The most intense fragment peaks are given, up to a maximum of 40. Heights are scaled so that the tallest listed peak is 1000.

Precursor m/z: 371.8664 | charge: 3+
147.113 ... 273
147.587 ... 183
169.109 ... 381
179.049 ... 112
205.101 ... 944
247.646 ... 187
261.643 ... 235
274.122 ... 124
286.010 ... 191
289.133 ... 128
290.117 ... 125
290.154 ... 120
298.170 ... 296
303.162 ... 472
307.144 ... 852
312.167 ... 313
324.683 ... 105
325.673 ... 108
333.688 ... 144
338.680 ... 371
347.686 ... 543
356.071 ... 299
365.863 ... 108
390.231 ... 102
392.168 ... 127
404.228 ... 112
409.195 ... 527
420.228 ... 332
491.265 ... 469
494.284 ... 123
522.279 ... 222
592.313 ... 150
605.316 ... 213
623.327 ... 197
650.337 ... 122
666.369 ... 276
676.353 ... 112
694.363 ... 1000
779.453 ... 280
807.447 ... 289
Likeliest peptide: HRDLTALC[Carbamidomethyl]K
Assignment confidence: confident, 99%
Alternative assignments: -
Molecular formula: C46H80N16O14S; Monoisotopic mass: 1112.5761 Da; Mass error: +1.2 ppm; Explained intensity: 81%; Bond coverage: 7 of 8
Matched peaks: 147.11 is y1, 147.59 is b2^2, 205.10 is b3^2, 261.64 is b4^2, 274.12 is int(LC[Carbamidomethyl]), 289.13 is y2-18, 290.12 is y2-17, 303.16 is b5-18^2, 307.14 is y2, 312.17 is b5^2, 338.68 is b6-18^2, 347.69 is b6^2, 365.86 is precursor-18^3, 392.17 is b3-17, 404.23 is b7^2, 409.20 is b3, 420.23 is y3, 491.27 is y4, 494.28 is a4, 522.28 is b4, 592.31 is y5, 605.32 is b5-18, 623.33 is b5, 666.37 is a6, 676.35 is b6-18, 694.36 is b6, 779.45 is a7, 807.45 is b7

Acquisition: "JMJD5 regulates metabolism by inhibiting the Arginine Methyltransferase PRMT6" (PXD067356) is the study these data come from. Species listed for the study: Homo sapiens and Mus musculus. Sample conditions: genotype: JMJD5 wild type. Protein cleavage by trypsin. Peptides were fragmented with HCD and the spectra were recorded on Orbitrap Fusion Lumos.